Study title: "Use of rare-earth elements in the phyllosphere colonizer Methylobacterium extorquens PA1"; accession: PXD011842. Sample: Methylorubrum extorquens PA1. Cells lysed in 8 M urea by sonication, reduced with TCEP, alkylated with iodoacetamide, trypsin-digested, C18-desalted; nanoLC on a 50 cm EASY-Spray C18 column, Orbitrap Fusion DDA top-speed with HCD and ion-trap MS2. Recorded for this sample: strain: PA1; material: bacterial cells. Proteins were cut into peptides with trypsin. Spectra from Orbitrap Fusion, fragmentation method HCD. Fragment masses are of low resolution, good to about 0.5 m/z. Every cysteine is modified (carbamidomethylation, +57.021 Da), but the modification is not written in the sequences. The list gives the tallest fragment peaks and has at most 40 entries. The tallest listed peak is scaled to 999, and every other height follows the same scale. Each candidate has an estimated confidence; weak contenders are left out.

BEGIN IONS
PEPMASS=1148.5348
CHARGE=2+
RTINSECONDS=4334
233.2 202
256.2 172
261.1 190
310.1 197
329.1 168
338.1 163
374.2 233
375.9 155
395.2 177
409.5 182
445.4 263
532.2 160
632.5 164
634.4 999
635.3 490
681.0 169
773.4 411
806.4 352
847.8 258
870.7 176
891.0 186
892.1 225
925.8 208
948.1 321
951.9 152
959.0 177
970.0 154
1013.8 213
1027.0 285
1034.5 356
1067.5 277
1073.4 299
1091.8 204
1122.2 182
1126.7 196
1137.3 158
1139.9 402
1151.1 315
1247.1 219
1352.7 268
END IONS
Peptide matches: {"YPLVDGQGNFGNIDGDGPAAYR": "fairly high"}
Modifications: none; Intensity explained: 40%; Backbone bonds with an ion: 8 of 21; Protein's organism: Methylorubrum extorquens
Assignments:
233.2 a2
261.1 b2
338.1 y2
374.2 b3
634.4 y6
635.3 y6 isotope
773.4 b7
806.4 y8
1034.5 y10
1139.9 p-H2O++
1352.7 y13